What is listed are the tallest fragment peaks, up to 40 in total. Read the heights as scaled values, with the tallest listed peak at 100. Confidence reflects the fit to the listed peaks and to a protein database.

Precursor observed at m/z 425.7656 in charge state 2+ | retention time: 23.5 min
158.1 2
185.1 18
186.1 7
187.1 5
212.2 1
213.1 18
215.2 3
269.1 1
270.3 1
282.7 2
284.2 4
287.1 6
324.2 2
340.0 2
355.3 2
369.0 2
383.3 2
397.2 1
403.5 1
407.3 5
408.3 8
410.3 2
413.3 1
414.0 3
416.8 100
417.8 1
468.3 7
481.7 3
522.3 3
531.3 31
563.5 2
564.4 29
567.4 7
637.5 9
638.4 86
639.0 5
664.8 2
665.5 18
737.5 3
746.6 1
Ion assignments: 468.3: y4, 567.4: y5, 638.4: y6, 737.5: y7, 213.1: b2, 284.2: b3, 383.3: b4, 185.1: a2, 355.3: a4, 416.8: precursor-H2O(2+)
Call: IVAVQQGK[Label:13C(6)15N(2)]
Confidence: high
Molecular formula: C31[13C]6H67N9[15N]2O11
Calculated mass: 849.5164 Da
Precursor mass error: +0.3 ppm
Share of listed intensity explained: 61%
Backbone bonds with an ion: 4 of 7
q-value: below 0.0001
Protein match: Pyridoxal 5'-phosphate synthase subunit PdxT (pdxT, A6QEH2)
Protein's organism: Staphylococcus aureus
Stretches of unproven order: Q5-K8

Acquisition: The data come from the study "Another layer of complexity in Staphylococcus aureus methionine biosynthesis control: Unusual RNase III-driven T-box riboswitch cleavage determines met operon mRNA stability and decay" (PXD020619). This one is from Staphylococcus aureus subsp. aureus str. Newman. The proteins underwent trypsin digestion. The data were collected using CID fragmentation. MS2 resolution: low (0.5 m/z tolerance).